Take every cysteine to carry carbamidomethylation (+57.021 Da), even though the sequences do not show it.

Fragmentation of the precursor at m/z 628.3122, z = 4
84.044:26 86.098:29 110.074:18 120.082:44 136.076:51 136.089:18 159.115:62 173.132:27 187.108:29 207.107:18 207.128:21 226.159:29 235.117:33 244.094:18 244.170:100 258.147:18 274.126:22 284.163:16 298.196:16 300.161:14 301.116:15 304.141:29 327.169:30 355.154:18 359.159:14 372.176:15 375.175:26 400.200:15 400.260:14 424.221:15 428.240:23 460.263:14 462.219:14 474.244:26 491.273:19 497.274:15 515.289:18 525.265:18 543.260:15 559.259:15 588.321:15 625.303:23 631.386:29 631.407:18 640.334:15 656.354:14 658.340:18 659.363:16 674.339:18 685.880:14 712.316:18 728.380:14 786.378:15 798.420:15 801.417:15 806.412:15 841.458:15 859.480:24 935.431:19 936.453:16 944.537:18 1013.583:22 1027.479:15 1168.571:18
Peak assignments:
* 244.170 = y2+ +PK
* 400.260 = y4+ +GV
* 515.289 = y5+ +D
* 806.412 = y7+ +YQ
* 187.108 = b2+ +SV
* 258.147 = b3+ +A
* 226.159 = y2-H2O+
* 497.274 = y5-H2O+
* 327.169 = b4-H2O+
* 474.244 = b5-H2O+
* 159.115 = a2+
* 301.116 = QDG internal
* 84.044 = immonium E-H2O
* 86.098 = immonium L/I
* 110.074 = immonium H
* 120.082 = immonium F
* 136.076 = immonium Y
Proposed peptides:
1) SVASFSIYSPHTGIQEYQDGVPK (good, 90%)
Mods: none; Chemical formula: C113H168N28O37; Calculated monoisotopic mass: 2509.2125 Da; Backbone bonds with an ion: 6 of 22; Protein: Carboxypeptidase Q (CPQ, Q9Y646); Residues: 206-228

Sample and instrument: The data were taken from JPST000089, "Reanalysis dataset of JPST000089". The analysed material came from Homo sapiens. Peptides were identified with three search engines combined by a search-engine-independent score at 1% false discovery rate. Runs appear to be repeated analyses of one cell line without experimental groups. Fibroblast protein digest analysed without prefractionation on a 2 m monolithic silica C18 capillary column, TripleTOF 5600; searched with ProteinPilot, X!Tandem and Comet against UniProt/Swiss-Prot human, 1% FDR by target-decoy. The sample: strain: TIG-120; material: dermal fibroblast cells. The protein sample was treated with trypsin for digestion. The instrument used was TripleTOF 5600.